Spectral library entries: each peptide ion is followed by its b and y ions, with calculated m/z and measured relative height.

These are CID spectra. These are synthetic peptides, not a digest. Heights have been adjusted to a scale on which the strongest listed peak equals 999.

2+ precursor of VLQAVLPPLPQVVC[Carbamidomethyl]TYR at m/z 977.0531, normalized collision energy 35
341.218	10	b3
412.255	40	b4
511.324	90	b5
599.261	30	y4
624.408	320	b6
665.353	110	y11 2+
698.329	10	y5
721.461	20	b7
797.397	10	y6
927.519	10	y16 2+
931.598	60	b9
1022.509	60	y8
1232.646	30	y10
1329.698	999	y11
1354.846	10	b13
1442.782	120	y12

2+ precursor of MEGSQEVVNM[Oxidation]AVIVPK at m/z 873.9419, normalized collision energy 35
244.166	40	y2
261.090	20	b2
318.112	20	b3
343.234	579	y3
405.144	20	b4
456.318	280	y4
533.202	40	b5
555.386	120	y5
626.424	90	y6
662.245	120	b6
671.874	30	y12 2+
715.390	60	y13 2+
761.313	210	b7
773.459	100	y7
808.422	70	y15 2+
860.382	190	b8
887.502	420	y8
974.425	30	b9
986.570	589	y9
1085.639	240	y10
1121.460	40	b10
1192.497	90	b11
1214.681	220	y11
1291.566	320	b12
1342.740	60	y12
1404.650	869	b13
1429.772	20	y13
1486.793	210	y14
1503.718	999	b14
1600.771	10	b15

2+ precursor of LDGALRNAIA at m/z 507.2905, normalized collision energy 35
203.139	50	y2
229.118	50	b2
357.177	30	b4
388.219	10	y4
406.225	290	b8 2+
462.767	999	b9 2+
470.261	30	b5
544.320	50	y5
626.362	50	b6
657.404	50	y6
740.405	10	b7
785.463	70	y8
811.442	270	b8

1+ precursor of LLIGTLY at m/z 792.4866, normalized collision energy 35
295.165	66	y2
340.259	53	b3
396.213	26	y3
397.281	39	b4
453.234	210	y4
498.329	513	b5
566.318	500	y5
611.413	999	b6
679.403	39	y6

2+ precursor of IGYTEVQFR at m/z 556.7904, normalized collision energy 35
171.113	52	b2
175.119	86	y1
322.187	362	y2
334.176	172	b3
339.682	34	y5 2+
390.206	34	y6 2+
435.224	155	b4
450.246	517	y3
471.738	827	y7 2+
500.248	103	y8 2+
549.314	740	y4
564.266	52	b5
663.335	190	b6
678.357	723	y5
779.405	999	y6
791.393	172	b7
938.462	69	b8
942.468	310	y7
999.489	396	y8

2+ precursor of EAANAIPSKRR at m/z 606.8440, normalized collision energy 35
175.119	120	y1
322.204	40	y5 2+
378.746	120	y6 2+
414.264	40	y7 2+
457.204	160	b5
471.286	120	y8 2+
506.804	240	y9 2+
519.788	40	b10 2+
542.323	999	y10 2+
546.347	80	y4
570.288	80	b6
643.400	599	y5
756.484	120	y6
1038.569	320	b10